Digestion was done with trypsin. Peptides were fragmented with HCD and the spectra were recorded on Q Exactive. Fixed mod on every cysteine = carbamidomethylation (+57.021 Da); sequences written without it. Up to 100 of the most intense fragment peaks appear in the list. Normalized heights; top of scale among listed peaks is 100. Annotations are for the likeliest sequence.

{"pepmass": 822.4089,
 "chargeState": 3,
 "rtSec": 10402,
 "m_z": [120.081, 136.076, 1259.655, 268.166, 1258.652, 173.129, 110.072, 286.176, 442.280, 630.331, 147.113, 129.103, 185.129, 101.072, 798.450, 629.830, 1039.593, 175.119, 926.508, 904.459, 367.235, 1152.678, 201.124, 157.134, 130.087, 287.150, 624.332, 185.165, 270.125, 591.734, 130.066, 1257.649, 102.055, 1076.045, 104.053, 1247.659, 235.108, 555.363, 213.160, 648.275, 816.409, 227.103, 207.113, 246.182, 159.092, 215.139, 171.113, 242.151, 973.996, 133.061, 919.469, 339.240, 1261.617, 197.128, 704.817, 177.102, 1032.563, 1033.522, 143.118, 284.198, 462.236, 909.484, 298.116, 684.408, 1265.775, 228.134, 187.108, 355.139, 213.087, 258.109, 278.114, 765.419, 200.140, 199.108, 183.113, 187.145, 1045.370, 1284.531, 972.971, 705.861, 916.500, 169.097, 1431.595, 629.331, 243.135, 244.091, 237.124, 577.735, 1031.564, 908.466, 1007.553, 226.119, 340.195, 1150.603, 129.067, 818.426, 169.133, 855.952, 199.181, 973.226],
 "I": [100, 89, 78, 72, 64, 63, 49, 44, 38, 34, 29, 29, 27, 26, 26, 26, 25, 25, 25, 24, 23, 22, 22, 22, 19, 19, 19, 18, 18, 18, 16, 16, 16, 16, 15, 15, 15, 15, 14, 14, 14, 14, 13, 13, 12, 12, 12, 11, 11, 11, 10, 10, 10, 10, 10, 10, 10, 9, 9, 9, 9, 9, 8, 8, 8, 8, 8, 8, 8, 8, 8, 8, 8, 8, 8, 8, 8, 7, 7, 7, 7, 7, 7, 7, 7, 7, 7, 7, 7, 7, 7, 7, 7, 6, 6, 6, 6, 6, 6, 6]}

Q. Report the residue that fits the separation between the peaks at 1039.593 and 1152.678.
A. Observed difference: 113.085. Matching residue: leucine or isoleucine (L/I). Residue mass: 113.084.

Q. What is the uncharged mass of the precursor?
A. The m/z less the proton mass (1.00728), all multiplied by 3, is 2464.205 Da.

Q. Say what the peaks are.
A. 101.072: a1; 102.055: imm. E; 110.072: imm. H; 120.081: imm. F; 159.092: imm. W; 175.119: y1; 268.166: internal PAV; 287.150: a2; 298.116: b2-NH3; 355.139: b3-NH3; 442.280: y4; 555.363: y5; 591.734: b10-H2O²⁺; 648.275: b11-H2O²⁺; 684.408: y6; 704.817: b12-H2O²⁺; 798.450: y7; 816.409: precursor-H2O³⁺; 909.484: y8-NH3; 916.500: y16²⁺; 926.508: y8; 973.996: y17²⁺; 1039.593: y9; 1076.045: y19²⁺; 1152.678: y10; 1265.775: y11

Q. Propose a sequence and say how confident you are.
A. QWGFDDEANHLLLQNELPAVR
ID confidence: firm
Next best: -

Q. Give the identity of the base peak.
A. At m/z 120.081: imm. F, corresponding to the immonium ion of phenylalanine.

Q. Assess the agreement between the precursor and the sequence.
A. The error is -3.5 ppm, given a calculated m/z of 822.4118.

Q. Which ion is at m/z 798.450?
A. m/z 798.450 = y7; the last 7 residues (NELPAVR), charge 1+.

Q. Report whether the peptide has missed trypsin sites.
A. No.